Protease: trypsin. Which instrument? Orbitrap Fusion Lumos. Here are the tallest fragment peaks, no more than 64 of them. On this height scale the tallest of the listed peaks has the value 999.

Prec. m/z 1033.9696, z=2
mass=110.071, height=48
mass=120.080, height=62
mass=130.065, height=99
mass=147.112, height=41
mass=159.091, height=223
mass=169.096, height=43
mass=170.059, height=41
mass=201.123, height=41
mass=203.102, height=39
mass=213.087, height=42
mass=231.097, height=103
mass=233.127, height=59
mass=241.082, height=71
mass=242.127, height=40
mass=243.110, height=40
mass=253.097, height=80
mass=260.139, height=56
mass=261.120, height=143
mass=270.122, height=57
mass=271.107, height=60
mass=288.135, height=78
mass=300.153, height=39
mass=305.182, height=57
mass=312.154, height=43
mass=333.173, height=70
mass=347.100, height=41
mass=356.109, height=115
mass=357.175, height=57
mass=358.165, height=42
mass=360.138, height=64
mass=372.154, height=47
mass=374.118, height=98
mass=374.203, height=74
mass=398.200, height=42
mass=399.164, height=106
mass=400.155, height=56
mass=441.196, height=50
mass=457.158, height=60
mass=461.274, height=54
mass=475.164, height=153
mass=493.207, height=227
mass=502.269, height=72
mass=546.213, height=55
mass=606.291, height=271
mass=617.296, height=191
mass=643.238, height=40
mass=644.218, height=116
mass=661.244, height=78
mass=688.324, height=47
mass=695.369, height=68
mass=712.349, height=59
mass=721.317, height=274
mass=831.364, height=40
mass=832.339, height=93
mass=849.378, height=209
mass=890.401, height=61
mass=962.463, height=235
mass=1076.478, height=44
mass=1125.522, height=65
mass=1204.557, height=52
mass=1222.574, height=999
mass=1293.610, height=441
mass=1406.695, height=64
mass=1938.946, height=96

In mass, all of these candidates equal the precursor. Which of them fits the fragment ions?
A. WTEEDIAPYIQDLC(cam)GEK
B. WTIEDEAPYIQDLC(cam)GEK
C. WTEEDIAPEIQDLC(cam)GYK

A, WTEEDIAPYIQDLC(cam)GEK. Matched b and y fragment ions: 15 for A, 12 for B and 9 for C.

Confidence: 0.99
Assignments: y1 = 147.112; Imm-W = 159.091; int AP = 169.096; int TE-CO = 203.102; int TE-H2O = 213.087; int TE = 231.097; int PY-CO = 233.127; a2 = 260.139; int PY = 261.120; b2-H2O = 270.122; b2 = 288.135; int DIA = 300.153; y3 = 333.173; int C(cam)GE = 347.100; int EED-H2O = 356.109; int IQD = 357.175; int TEE = 360.138; int EED = 374.118; int PYI = 374.203; b3-H2O = 399.164; int TEED = 475.164; y4 = 493.207; b4 = 546.213; y5 = 606.291; int PYIQD = 617.296; b5-H2O = 643.238; b5 = 661.244; y6 = 721.317; y7-H2O = 831.364; y7-NH3 = 832.339; y7 = 849.378; y15++ = 890.401; y8 = 962.463; y9 = 1125.522; y10-H2O = 1204.557; y10 = 1222.574; y11 = 1293.610; y12 = 1406.695